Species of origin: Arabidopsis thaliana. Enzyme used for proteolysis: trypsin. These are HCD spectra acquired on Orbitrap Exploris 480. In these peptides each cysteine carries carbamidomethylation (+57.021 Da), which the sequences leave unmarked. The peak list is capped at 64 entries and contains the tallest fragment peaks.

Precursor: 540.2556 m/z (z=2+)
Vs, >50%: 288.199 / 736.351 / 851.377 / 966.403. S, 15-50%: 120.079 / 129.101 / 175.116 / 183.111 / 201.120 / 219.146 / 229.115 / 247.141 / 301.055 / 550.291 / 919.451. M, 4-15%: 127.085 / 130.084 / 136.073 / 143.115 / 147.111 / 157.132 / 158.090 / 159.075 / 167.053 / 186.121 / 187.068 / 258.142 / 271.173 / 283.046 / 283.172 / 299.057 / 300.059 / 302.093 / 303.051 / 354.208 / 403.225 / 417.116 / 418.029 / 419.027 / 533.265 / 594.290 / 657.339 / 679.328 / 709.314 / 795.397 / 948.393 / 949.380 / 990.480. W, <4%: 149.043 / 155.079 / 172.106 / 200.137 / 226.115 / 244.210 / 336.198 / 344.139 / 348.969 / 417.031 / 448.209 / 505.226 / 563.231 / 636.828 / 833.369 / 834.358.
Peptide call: IDDGEFDLR [very strong, 99%]
Modified residues: none | Monoisotopic mass: 1078.4931 Da | Mass error: +3.3 ppm | Backbone bonds with an ion: 8 of 8
Assignments: 120.079 = immonium F, 158.090 = y(1)-NH3, 159.075 = internal GE-CO, 175.116 = y(1), 187.068 = internal GE, 201.120 = a(2), 229.115 = b(2), 271.173 = y(2)-NH3, 288.199 = y(2), 302.093 = internal DGE, 344.139 = b(3), 403.225 = y(3), 417.116 = internal DDGE, 505.226 = internal EFDL, 533.265 = y(4)-NH3, 550.291 = y(4), 679.328 = y(5), 736.351 = y(6), 833.369 = y(7)-H2O, 834.358 = y(7)-NH3, 851.377 = y(7), 948.393 = y(8)-H2O, 949.380 = y(8)-NH3, 966.403 = y(8)
Probably co-isolated: VFVPGKAPIDYQGAR (3+, m/z 539.96): 247.141 = b(2), 594.290 = y(5), 709.314 = y(6), 919.451 = y(8), 990.480 = y(9)